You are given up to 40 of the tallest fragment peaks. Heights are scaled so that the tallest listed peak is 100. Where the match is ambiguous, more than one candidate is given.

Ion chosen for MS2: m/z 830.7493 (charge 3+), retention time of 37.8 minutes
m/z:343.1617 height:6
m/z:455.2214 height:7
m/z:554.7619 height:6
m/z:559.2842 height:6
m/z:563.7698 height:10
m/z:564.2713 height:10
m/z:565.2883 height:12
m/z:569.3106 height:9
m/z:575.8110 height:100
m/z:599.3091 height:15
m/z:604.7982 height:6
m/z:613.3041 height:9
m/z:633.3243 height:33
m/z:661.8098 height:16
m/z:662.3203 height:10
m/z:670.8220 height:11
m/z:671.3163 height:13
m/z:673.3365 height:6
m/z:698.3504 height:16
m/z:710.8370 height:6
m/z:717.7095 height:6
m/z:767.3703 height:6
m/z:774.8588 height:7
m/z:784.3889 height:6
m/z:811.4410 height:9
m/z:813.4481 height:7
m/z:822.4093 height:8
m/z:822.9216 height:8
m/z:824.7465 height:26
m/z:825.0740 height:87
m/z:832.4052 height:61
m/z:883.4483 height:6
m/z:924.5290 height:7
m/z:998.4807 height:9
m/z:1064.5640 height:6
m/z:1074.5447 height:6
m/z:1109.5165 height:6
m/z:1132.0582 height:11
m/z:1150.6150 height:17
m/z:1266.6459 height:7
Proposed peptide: QVDPNKTLDDVDPELLEMYKK, probability 90%
Mods: none; Molecular formula: C109H176N26O38S; Precursor error: -4.0 ppm; Matched intensity: 69%; Bond coverage: 9 of 20; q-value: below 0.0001; From protein: Cysteine desulfurase activator complex subunit SufB (sufB, A0A1G5BKD4); Residues: 93-113; Precursor neutral mass: 2489.226 Da; Stretches of unproven order: Q1-V2, P4-D10, P13-E14, M18-K21
Interpreted peaks:
343.1617: b3
455.2214: internal DPNK
554.7619: b10-H2O 2+
563.7698: b10 2+
564.2713: b10 2+ 13C
569.3106: y4
575.8110: y9 2+
604.7982: b11-NH3 2+
613.3041: b11 2+
633.3243: y10 2+
661.8098: b12-H2O 2+
670.8220: b12 2+
698.3504: y5
710.8370: b13-NH3 2+
774.8588: b14-H2O 2+
811.4410: y6
824.7465: p-H2O 3+
825.0740: p-NH3 3+
924.5290: y7
1074.5447: y18 2+
1109.5165: b10-NH3
1132.0582: y19 2+
1150.6150: y9

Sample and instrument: The sample originates from Flavobacterium sp. F52. Digested with trypsin. The mass spectrometer was Orbitrap Fusion.